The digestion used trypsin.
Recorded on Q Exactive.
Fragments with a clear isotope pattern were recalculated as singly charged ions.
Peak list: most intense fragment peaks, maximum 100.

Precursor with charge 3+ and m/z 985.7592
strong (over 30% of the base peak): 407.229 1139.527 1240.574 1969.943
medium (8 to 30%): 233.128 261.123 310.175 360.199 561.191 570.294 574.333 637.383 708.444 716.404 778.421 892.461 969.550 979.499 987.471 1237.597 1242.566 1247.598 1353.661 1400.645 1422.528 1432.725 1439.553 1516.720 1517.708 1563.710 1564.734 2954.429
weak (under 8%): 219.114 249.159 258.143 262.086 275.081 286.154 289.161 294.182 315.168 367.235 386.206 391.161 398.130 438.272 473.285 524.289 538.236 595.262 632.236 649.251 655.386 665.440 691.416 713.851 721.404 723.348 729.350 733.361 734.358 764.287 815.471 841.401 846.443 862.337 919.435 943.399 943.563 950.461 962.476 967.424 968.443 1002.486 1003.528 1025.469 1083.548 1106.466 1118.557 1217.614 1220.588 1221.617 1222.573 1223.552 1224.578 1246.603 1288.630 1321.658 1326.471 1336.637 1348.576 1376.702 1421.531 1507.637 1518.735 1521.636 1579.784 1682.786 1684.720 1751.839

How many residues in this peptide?
Residues: 26.

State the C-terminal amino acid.
Arginine, written R.

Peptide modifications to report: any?
Yes, it is modified: carbamidomethylation on C11 and carbamidomethylation on C17.

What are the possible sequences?
  QDGNYADSSNC[Carbamidomethyl]NLYITC[Carbamidomethyl]SNGFTIANR [99%]

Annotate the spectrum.
289.161 is y2; 360.199 is y3; 398.130 is b4-NH3; 473.285 is y4; 538.236 is YITC[Carbamidomethyl] internal; 561.191 is b5-NH3; 574.333 is y5; 632.236 is b6-NH3; 649.251 is b6; 721.404 is y6; 764.287 is b7; 778.421 is y7; 892.461 is y8; 962.476 is y9-NH3; 979.499 is y9; 1139.527 is y10; 1222.573 is y11-H2O; 1223.552 is y11-NH3; 1240.574 is y11; 1326.471 is b12; 1336.637 is y12-NH3; 1353.661 is y12; 1421.531 is b13-H2O; 1422.528 is b13-NH3; 1439.553 is b13; 1516.720 is y13

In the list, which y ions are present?
y2, y3, y4, y5, y6, y7, y8, y9, y10, y11, y12 and y13.

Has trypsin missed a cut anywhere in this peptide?
There are none.